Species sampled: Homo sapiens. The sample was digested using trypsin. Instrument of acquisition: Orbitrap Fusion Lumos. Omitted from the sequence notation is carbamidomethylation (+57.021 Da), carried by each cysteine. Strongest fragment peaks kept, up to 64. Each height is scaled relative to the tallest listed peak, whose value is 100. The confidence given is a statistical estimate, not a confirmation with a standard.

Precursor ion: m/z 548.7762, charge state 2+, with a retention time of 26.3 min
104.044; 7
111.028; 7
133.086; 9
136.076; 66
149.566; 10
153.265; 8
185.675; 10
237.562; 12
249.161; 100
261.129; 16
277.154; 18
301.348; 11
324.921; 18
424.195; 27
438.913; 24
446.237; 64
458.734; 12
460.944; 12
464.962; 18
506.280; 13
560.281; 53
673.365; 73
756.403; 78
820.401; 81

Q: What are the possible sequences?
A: YIM[Oxidation]LNPSSR
Conf.: 99%
Lower-ranked matches: -

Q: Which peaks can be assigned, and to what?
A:
Imm-Y 136.08
a2+ 249.16
int. IM[Oxidation] 261.13
b2+ 277.15
b3+ 424.20
y4+ 446.24
y8-NH3++ 458.73
y5+ 560.28
y6+ 673.37
y7-CH4SO+ 756.40
y7+ 820.40

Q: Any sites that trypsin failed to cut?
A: Count: 0.